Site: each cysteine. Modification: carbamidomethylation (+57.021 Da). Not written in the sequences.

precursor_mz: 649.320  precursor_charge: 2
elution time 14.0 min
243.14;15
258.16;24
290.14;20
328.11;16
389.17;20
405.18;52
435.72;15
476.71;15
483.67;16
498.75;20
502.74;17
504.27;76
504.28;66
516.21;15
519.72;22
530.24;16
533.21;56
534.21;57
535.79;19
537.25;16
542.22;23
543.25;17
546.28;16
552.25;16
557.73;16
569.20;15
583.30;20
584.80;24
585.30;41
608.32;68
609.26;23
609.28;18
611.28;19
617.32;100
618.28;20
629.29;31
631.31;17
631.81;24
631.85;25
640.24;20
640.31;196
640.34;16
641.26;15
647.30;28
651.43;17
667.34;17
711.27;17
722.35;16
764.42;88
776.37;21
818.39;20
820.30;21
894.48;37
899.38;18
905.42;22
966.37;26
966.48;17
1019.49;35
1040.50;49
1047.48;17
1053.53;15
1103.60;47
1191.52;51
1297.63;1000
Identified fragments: 504.28: y5, 764.42: y7 +LF, 1040.50: y9 +M(+15.99)E, 584.80: y10²⁺ +K, 405.18: b3 +EKM(+15.99), 534.21: b4 +E, 647.30: b5 +L, 243.14: y2-H2O, 516.21: b4-H2O, 583.30: b5-CH4SO, 629.29: b5-H2O, 776.37: b6-H2O, 389.17: b6-NH3²⁺, 1019.49: b9-H2O, 617.32: prec-CH4SO²⁺, 640.31: prec-H2O²⁺, 1297.63: prec
What it could be:
1. EKM(+15.99)ELFGSVNK - secure, 99%
Mods: oxidation on M3 | Chemical formula: C56H92N14O19S | Monoisotopic mass: 1296.6384 Da | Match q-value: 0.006

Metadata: The proteins had been digested by trypsin.